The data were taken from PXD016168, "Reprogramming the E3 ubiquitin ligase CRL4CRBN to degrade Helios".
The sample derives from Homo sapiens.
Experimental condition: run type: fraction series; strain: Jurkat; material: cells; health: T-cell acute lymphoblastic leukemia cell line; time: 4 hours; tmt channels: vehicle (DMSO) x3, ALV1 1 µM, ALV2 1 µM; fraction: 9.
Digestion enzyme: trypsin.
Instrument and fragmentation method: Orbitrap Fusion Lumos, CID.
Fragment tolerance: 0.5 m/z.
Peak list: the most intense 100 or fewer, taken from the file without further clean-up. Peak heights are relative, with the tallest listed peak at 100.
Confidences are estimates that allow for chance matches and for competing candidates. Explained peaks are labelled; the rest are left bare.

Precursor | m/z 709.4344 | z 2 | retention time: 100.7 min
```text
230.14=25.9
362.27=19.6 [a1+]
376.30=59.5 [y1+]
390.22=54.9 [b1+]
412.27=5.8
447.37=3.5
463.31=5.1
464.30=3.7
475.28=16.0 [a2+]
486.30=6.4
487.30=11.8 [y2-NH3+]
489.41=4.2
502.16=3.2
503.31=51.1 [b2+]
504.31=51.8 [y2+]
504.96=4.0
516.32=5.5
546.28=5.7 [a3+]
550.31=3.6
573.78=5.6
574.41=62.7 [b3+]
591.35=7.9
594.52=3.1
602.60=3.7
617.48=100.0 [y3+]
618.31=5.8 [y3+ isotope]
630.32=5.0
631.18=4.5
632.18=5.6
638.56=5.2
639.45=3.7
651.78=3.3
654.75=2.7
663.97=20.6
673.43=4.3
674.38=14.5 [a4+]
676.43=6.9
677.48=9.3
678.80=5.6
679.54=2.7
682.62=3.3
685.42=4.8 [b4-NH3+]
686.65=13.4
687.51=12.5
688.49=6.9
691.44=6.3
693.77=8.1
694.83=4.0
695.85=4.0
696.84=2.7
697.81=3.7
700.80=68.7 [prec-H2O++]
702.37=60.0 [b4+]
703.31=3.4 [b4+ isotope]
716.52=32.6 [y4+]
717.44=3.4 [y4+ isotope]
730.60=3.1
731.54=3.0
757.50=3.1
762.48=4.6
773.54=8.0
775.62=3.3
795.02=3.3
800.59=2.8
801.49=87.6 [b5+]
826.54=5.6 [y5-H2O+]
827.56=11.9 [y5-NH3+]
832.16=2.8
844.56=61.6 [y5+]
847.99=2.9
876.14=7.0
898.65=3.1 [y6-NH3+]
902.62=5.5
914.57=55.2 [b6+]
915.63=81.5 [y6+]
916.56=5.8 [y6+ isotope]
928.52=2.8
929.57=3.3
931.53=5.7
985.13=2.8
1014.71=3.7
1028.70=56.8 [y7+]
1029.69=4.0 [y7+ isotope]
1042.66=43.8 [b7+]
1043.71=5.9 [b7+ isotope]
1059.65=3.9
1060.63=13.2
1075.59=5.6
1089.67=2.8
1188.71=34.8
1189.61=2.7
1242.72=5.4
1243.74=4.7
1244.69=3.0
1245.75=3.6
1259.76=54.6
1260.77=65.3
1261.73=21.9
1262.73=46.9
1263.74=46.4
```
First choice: [TMT6plex]-C[Carbamidomethyl]LAQVLQK[TMT6plex] (99%)
Molecular formula: C57[13C]8H114N14[15N]2O16S | Explained intensity: 63% | Backbone bonds with an ion: 7 of 7 | Source protein: CLIP-associating protein 1 (CLASP1, Q7Z460) | Protein positions: 8-15 | Peptide ends: one end was not made by the enzyme | Order not shown by the fragments: none